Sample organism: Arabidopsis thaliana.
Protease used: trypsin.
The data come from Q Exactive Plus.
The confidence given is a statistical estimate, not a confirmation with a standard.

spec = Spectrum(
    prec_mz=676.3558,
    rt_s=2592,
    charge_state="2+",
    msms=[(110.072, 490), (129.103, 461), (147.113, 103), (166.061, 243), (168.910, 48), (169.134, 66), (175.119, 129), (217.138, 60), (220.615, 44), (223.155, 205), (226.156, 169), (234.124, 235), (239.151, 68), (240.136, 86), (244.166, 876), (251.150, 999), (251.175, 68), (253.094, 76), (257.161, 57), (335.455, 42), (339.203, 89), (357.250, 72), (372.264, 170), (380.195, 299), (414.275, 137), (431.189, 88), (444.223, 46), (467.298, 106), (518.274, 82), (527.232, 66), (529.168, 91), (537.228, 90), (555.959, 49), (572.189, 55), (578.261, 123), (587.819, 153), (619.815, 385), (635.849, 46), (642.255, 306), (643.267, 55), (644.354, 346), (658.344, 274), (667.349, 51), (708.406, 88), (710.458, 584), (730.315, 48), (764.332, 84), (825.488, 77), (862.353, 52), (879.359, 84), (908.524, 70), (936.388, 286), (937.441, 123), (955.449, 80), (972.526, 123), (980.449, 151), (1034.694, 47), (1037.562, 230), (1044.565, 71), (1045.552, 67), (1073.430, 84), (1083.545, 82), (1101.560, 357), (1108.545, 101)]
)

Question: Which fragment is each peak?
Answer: 147.113: y1 +K; 244.166: y2 +P; 372.264: y3 +K; 710.458: y6 +PLQ; 825.488: y7 +D; 972.526: y8 +M[Oxidation]; 1101.560: y9 +E; 619.815: y10++ +H; 251.150: b2 +LH; 380.195: b3 +E; 527.232: b4 +M[Oxidation]; 642.255: b5 +D; 980.449: b8 +PLQ; 1108.545: b9 +K; 129.103: y1-H2O; 226.156: y2-H2O; 908.524: y8-CH4SO; 1037.562: y9-CH4SO; 1083.545: y9-H2O; 587.819: y10-CH4SO++; 578.261: b5-CH4SO; 223.155: a2; 644.354: precursor-CH4SO++; 667.349: precursor-H2O++; 257.161: internal-QK; 339.203: internal-PLQ; 467.298: internal-PLQK; 110.072: immonium H

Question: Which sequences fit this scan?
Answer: {"LHEM[Oxidation]DPLQKPK": 0.99}

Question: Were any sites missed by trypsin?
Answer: It has none.

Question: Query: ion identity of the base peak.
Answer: The signal at m/z 251.150 corresponds to b2, namely the first 2 residues (LH), charge 1+.

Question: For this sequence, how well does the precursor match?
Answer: The calculated m/z comes out at 676.3556, for an error of +0.4 ppm.